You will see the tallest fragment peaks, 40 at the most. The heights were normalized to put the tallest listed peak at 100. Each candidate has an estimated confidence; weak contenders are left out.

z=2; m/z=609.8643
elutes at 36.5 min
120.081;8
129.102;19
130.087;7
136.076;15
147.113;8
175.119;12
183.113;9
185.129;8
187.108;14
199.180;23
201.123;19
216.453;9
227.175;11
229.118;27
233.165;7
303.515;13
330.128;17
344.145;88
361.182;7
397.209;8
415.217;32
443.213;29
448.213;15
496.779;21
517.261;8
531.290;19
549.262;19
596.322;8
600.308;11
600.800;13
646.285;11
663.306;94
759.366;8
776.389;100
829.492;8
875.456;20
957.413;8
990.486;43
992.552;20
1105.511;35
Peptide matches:
1) IIYGLKPGTTR	fairly confident
Modified residues: none
Intensity explained: 15%
Bonds covered: 4 of 10
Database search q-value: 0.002
Observed mass: 1217.714 Da
Residues the ladder does not order: G4-K6, P7-T10
Annotation:
- y1, 175.12
- y5, 531.29
- y8, 829.49
- y9, 992.55
- y9++, 496.78
- b2, 227.18
- a2, 199.18
- imm. Y, 136.08
Likely interfering peptide: IDDVINTSGER, 2+, precursor 609.80. Ions: b2 229.12, b3 344.15, y3 361.18, b4 443.21, y4 448.21, y5 549.26, y6 663.31, y7 776.39, y8 875.46, y9 990.49, y10 1105.51

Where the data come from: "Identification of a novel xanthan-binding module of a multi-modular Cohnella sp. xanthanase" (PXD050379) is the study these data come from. The sample derives from Cohnella sp. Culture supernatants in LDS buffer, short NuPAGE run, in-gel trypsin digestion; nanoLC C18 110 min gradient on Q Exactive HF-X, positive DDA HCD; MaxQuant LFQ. The sample: strain: 56 VKM B-36720; genome: JAZDQE000000000; material: culture supernatant (secretome); extract: in-gel tryptic digest. Cleaved with trypsin. Note that fragmentation was by HCD.